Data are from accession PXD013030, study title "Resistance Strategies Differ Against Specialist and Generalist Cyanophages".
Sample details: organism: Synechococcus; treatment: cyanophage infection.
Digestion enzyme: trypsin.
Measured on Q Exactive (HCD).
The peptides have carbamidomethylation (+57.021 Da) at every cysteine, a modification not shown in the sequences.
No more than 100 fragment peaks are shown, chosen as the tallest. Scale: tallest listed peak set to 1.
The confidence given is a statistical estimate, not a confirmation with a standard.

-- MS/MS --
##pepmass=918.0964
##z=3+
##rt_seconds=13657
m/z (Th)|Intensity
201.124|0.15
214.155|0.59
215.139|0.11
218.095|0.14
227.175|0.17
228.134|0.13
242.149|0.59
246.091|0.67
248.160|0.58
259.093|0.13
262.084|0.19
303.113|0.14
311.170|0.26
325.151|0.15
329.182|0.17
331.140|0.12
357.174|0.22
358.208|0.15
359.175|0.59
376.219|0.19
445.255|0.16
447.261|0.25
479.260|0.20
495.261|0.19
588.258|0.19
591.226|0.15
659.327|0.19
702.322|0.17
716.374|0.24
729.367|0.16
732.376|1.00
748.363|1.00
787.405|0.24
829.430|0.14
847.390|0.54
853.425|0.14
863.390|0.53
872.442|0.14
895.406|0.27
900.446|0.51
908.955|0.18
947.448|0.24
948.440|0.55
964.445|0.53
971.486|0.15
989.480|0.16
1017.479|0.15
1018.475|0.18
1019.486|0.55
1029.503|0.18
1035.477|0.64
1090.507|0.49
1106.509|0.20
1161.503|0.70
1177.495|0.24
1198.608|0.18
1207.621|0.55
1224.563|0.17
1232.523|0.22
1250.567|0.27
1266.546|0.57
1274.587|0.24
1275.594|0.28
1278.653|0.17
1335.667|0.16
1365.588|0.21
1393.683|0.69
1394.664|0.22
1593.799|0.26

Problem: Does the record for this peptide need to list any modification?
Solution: Yes, modified as follows: oxidation on M23.

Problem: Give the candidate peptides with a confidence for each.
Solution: NMITGAAQMDGAILVCAATDGPM(+15.99)AQTK (high, 99%)

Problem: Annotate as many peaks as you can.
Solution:
y2	248.160
y3	376.219
y4	447.261
y7	748.363
y8	863.390
y9	964.445
y10	1035.477
y11	1106.509
y12	1266.546
b2	246.091
b3	359.175
b12	1161.503
b13	1274.587
y3-H2O	358.208
y9-CH4SO	900.446
a2	218.095
internal GAI	242.149
internal CAA	303.113
internal AQM	331.140
internal DGAI	357.174
b13 iso1	1275.594

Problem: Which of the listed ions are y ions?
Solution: y2, y3, y4, y7, y8, y9, y10, y11 and y12.

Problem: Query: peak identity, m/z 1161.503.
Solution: It is b12 at m/z 1161.503: the first 12 residues (NMITGAAQMDGA), charge 1+.

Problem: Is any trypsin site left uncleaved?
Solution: None.

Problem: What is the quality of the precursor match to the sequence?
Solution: From the calculated m/z, 918.0973, an error of -1.0 ppm follows.